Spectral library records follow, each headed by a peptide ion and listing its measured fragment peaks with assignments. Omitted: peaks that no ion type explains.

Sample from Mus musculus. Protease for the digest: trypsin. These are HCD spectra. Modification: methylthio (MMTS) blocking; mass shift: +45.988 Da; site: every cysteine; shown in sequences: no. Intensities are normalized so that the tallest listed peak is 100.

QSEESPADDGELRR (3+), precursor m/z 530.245
524.241 100 (precursor-H2O^3)
514.759 64 (y_9^2)
558.275 50 (y_10^2)
622.797 22 (y_11^2)
315.688 22 (y_5^2)
687.318 21 (y_12^2)
373.201 21 (y_6^2)
730.834 17 (y_13^2)
613.792 13 (y_11-H2O^2)
328.114 9 (b_3-NH3)
678.313 8 (y_12-H2O^2)
199.071 7 (b_2-NH3)
466.233 7 (y_8^2)
630.368 7 (y_5)
241.082 6 (internal-EE-H2O)
175.119 5 (y_1)
430.715 5 (y_7^2)
259.092 4 (internal-EE)
941.346 4 (b_9-H2O)
198.087 4 (b_2-H2O)
399.151 4 (internal-PADD)
506.247 4 (y_9-NH3^2)
222.656 4 (y_3^2)
826.321 4 (b_8-H2O)
216.098 3 (b_2)
188.103 3 (a_2)
543.205 3 (b_5-H2O)
457.155 3 (b_4-NH3)
549.270 2 (y_10-H2O^2)
456.173 2 (b_4-H2O)
745.394 2 (y_6)
721.829 2 (y_13-H2O^2)
217.082 2 (internal-SE)
284.124 2 (internal-PAD)
327.130 2 (b_3-H2O)
843.396 2 (y_7-NH3)
544.185 2 (b_5-NH3)
698.801 2 (b_13-H2O^2)
444.306 2 (y_3)
Match confidence: 99%